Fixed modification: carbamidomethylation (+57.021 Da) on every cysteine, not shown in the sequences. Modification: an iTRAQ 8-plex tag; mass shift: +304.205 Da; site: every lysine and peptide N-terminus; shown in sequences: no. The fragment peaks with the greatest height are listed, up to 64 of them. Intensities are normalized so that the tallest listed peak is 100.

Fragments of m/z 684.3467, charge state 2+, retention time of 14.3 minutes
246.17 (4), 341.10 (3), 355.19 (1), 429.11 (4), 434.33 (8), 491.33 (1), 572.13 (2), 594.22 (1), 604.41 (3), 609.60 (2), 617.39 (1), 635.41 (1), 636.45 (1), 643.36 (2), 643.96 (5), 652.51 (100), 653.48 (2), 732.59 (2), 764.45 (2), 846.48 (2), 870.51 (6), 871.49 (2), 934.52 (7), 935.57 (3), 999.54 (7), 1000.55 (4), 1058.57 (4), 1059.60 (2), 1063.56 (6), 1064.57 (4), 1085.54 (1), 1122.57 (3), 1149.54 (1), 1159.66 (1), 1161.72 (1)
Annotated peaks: y2 = 246.17; b1 = 434.33; b2 = 491.33; b3 = 604.41; b4 = 732.59; b5 = 846.48; y8 = 934.52; y8 M+1 = 935.57; b7 = 1122.57
First choice: EGLQNM[Oxidation]EAR [90%]
Elemental formula: C48[13C]7H94N17[15N]O20S | Calculated mass: 1366.6818 Da | Error: -2.1 ppm | Explained intensity: 16% | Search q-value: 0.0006 | Protein: Stress-induced-phosphoprotein 1 (Stip1, O35814) | Observed mass: 1366.679 Da | Residues whose order the peaks leave open: M6-E7, A8-R9

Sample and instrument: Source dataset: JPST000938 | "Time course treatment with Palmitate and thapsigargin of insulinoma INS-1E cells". organism=Rattus rattus. Experimental condition: material: INS-1E insulinoma cells; strain: INS-1E. The digestion used trypsin. Setup: LTQ Orbitrap Velos, CID. The fragment scans are low resolution (about ±0.5 m/z).